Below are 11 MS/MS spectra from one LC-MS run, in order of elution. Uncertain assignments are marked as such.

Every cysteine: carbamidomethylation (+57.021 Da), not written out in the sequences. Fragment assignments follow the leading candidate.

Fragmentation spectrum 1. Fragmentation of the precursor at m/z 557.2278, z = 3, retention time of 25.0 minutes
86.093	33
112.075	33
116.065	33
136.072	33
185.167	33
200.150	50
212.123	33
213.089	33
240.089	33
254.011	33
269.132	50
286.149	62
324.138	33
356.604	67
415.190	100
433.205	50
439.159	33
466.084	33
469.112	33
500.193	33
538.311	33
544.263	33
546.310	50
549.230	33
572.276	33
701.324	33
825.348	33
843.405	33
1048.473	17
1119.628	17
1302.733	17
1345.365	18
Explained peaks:
415.190,y4
825.348,y9-H2O
843.405,y9
Likeliest peptide: GAGM(ox)GYGGCRGSAGGHMA (prob. 40%); else GAGMGYGGCRGSAGGHM(ox)A (prob. 20%); else anything else (prob. 40%)

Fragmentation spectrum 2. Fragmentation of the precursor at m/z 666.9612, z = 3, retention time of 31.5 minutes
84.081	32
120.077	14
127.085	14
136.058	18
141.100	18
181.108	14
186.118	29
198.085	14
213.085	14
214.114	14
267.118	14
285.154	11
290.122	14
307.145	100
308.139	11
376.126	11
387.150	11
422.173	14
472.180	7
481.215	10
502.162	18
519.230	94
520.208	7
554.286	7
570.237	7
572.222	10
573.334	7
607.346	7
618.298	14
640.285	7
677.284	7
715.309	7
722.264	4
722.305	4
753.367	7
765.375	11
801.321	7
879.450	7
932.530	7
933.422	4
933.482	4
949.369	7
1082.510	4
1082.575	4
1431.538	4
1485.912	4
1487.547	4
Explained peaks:
84.081,immonium K-NH3
186.118,a2
213.085,internal-PD
214.114,b2
285.154,b3
290.122,y2-NH3
307.145,y2
422.173,y3
472.180,b5-NH3
519.230,y4
618.298,y5
765.375,y6
1082.510,y9
Likeliest peptide: NVAGM(ox)ENANSTEFVPDCK (prob. 90%)

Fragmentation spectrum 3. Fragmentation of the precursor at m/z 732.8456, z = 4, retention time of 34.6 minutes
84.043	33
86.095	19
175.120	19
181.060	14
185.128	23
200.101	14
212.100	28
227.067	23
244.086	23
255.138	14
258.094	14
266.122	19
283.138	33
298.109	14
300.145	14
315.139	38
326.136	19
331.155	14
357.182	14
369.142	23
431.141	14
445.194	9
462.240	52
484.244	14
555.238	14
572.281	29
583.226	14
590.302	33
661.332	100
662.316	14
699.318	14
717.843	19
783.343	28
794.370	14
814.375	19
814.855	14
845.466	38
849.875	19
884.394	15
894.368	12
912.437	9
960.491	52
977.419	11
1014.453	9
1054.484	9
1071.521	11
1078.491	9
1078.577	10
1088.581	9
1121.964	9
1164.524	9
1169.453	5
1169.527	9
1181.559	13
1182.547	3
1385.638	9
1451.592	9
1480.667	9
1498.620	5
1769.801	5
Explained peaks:
84.043,immonium E-H2O
86.095,immonium L/I
175.120,y1
185.128,b2
200.101,internal-AQ
331.155,y6++
357.182,internal-QDL
431.141,internal-DDEA
445.194,y4-NH3
462.240,y4
572.281,y5-H2O
590.302,y5
661.332,y6
699.318,b6-NH3
814.375,b14++
845.466,y8
849.875,b15++
912.437,b17-NH3++
960.491,y9
1071.521,y10-NH3
1088.581,y10
1164.524,b10-NH3
1181.559,b10
1182.547,b10 13C
1480.667,b13-H2O
1498.620,b13
1769.801,b16
Likeliest peptide: LAQM(ox)QQLSHQSDDEAAAQDLAAQTGER (prob. 90%)

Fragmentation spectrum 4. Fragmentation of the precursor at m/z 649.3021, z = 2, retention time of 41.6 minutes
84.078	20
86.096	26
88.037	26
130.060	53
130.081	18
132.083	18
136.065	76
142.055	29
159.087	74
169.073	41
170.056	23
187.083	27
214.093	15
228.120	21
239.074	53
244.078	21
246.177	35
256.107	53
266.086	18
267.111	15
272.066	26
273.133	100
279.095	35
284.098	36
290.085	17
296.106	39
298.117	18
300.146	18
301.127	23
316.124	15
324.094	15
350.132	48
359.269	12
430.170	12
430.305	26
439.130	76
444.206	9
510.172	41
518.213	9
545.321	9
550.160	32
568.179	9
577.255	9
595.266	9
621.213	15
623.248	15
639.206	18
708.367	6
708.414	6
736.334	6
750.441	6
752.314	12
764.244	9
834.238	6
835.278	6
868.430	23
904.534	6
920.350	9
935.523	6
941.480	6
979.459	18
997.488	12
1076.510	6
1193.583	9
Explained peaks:
86.096,immonium L/I
88.037,immonium D
130.081,y1-NH3
246.177,y2
273.133,a2
284.098,b2-NH3
301.127,b2
350.132,internal-YDA
359.269,y3
430.170,b3
430.305,y4
439.130,internal-CYD
510.172,internal-CYDA
545.321,y5
568.179,internal-ECYD
708.414,y6
868.430,y7
979.459,y8-H2O
997.488,y8
Likeliest peptide: NWECYDAIVK (prob. 99%)

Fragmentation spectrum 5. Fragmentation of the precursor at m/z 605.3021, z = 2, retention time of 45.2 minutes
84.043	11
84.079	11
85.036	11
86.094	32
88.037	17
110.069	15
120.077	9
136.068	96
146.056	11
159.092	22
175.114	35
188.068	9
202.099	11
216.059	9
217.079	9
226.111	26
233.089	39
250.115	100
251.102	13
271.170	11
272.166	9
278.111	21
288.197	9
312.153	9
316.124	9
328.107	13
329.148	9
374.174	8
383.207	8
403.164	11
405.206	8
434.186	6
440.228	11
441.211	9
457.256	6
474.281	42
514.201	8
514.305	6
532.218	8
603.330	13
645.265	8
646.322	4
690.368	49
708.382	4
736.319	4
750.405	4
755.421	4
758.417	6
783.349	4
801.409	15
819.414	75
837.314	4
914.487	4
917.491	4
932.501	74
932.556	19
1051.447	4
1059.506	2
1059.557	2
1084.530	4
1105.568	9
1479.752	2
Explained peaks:
84.043,immonium E-H2O
86.094,immonium L/I
159.092,immonium W
175.114,y1
217.079,internal-ES
250.115,a2
271.170,y2-NH3
278.111,b2
288.197,y2
374.174,b3-NH3
403.164,internal-SEW
457.256,y3-NH3
474.281,y3
603.330,y4
690.368,y5
736.319,b6
801.409,y6-H2O
819.414,y6
914.487,y7-H2O
932.501,y7
Likeliest peptide: NYIESEWLR (prob. 99%)

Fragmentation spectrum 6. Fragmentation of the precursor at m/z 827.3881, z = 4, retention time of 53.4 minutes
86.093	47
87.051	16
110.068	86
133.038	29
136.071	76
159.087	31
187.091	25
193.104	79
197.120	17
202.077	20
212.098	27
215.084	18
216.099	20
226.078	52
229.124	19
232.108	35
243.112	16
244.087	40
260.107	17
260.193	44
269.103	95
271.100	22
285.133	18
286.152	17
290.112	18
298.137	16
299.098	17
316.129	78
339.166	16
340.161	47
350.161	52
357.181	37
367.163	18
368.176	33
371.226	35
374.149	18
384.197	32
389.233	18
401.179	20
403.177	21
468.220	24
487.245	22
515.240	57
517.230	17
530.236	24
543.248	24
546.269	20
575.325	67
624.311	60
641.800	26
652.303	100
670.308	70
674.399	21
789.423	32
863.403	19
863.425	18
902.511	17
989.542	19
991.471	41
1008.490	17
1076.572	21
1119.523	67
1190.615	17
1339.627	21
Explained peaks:
110.068,a1
260.193,y2
269.103,b2
339.166,internal-NEL-H2O
340.161,internal-PNQ
350.161,b3-H2O
357.181,internal-NEL
368.176,b3
371.226,y3-NH3
374.149,internal-CVN
384.197,internal-VFH
401.179,internal-DVW
468.220,internal-PNQQ
487.245,b8-H2O++
515.240,b4
624.311,a5
641.800,b10++
652.303,b5
863.403,b7
991.471,b8
1119.523,b9
Likeliest peptide: HMVFHPNQQYAYCVNELNSSVDVWQLK (prob. 90%)

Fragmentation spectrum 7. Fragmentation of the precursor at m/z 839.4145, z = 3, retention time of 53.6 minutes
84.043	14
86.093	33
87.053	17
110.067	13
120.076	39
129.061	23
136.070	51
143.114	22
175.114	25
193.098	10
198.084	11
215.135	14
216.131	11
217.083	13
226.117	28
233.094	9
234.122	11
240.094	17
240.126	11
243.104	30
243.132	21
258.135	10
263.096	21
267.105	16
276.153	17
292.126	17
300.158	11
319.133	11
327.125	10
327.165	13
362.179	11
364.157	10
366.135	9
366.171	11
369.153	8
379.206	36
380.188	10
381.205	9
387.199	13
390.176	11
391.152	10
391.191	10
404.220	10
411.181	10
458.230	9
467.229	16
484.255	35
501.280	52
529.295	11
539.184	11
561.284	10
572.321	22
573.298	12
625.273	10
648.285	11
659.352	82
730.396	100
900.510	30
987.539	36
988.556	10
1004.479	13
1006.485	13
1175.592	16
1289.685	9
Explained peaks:
84.043,immonium E-H2O
143.114,a2
175.114,y1
327.165,internal-PQT
387.199,y3-NH3
404.220,y3
484.255,y4-NH3
501.280,y4
572.321,y5
659.352,y6
730.396,y7
900.510,y9
987.539,y10
988.556,y10 13C
Likeliest peptide: GLFDEQQSGFVGTYSGIASAPQTR (prob. 90%)

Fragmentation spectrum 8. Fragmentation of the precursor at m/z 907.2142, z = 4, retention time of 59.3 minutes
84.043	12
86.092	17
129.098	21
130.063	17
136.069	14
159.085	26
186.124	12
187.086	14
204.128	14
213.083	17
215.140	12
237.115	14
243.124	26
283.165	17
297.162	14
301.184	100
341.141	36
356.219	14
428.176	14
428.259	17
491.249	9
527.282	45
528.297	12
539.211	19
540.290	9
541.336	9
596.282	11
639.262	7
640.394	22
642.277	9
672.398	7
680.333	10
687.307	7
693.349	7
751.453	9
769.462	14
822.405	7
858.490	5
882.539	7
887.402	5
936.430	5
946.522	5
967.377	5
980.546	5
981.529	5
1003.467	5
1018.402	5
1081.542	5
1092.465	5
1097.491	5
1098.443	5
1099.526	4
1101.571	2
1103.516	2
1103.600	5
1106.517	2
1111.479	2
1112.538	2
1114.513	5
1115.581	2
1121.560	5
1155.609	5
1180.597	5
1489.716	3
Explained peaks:
84.043,immonium E-H2O
186.124,b2
204.128,y2
301.184,y3
341.141,internal-PDQ
356.219,internal-IEL
428.176,internal-PTND
428.259,b4
527.282,y5
541.336,b5
640.394,b6
680.333,internal-PDQLPE
751.453,b7-H2O
769.462,b7
882.539,b8
1081.542,y10
Likeliest peptide: GKIELVEIPTNDETNDNIVTYWTPDQLPEPGK (prob. 90%)

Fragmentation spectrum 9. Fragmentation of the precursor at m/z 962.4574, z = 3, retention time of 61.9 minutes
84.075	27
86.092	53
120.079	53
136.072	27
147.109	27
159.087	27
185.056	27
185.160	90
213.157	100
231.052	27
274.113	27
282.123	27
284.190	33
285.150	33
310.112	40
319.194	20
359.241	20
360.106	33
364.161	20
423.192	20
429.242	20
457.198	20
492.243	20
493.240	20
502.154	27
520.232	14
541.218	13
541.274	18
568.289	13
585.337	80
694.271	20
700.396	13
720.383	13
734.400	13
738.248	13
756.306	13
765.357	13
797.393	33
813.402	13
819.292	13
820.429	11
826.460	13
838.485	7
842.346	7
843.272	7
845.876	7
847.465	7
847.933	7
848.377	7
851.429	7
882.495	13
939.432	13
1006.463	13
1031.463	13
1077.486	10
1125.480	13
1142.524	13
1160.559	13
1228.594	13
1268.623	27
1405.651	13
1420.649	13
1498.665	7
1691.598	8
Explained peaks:
86.092,immonium L/I
120.079,immonium F
136.072,immonium Y
147.109,y1
159.087,immonium W
185.160,a2
213.157,b2
284.190,b3
285.150,internal-NGI
310.112,internal-DGH
319.194,y3
423.192,internal-IDGH
492.243,y8++
797.393,y7
845.876,y15++
1031.463,y19++
1160.559,b21-NH3++
1268.623,y11
1405.651,y12
Likeliest peptide: LVAFYDDNGISIDGHVEGWFTDDTAK (prob. 85%); else anything else (prob. 15%)

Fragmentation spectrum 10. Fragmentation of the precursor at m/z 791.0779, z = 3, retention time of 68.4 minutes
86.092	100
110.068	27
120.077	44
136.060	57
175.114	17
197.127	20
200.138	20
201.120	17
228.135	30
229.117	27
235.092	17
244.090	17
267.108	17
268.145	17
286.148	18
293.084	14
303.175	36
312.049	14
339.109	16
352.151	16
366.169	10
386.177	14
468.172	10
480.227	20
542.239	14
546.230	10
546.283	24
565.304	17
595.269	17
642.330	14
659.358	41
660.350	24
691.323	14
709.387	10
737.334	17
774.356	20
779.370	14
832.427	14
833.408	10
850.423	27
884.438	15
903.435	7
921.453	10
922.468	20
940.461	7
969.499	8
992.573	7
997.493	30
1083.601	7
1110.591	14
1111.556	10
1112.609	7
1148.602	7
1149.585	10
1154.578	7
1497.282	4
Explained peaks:
175.114,y1
200.138,a3
228.135,b3
286.148,y2-NH3
303.175,y2
546.283,y5
642.330,y6-NH3
659.358,y6
660.350,b13-H2O++
774.356,y7
779.370,b8
832.427,y15++
850.423,b9
903.435,y8-H2O
921.453,y8
969.499,a10
997.493,b10
1110.591,b11
1148.602,y10
Likeliest peptide: LGGEVHDAAFIINLFDLGGEQR (prob. 99%)

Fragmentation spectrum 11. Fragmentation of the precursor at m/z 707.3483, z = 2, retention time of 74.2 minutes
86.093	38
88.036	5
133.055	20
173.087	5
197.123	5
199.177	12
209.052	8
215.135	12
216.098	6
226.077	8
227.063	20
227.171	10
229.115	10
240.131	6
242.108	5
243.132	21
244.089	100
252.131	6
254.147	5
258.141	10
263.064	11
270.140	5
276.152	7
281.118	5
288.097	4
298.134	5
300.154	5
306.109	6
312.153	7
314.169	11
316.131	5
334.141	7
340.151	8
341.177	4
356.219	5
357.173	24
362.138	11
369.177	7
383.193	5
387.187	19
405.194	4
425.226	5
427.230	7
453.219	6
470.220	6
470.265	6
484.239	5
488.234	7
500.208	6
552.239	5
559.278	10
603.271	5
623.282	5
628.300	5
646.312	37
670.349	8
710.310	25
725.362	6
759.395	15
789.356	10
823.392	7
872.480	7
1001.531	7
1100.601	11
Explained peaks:
484.239,b5
559.278,y4
628.300,y5-H2O
646.312,y5
1001.531,y9
1100.601,y10
Likeliest peptide: (pyro)-QAMVALNGSPTWR (prob. 80%); else anything else (prob. 20%)

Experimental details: Phosphoproteomic-style LC-MS/MS runs of what is probably Klebsiella pneumoniae, with peptides enriched by hydroxy acid-modified metal oxide chromatography (HAMMOC). Runs include enriched samples, a precipitate fraction and a magA-labelled sample set, each in duplicate. Digestion enzyme: trypsin.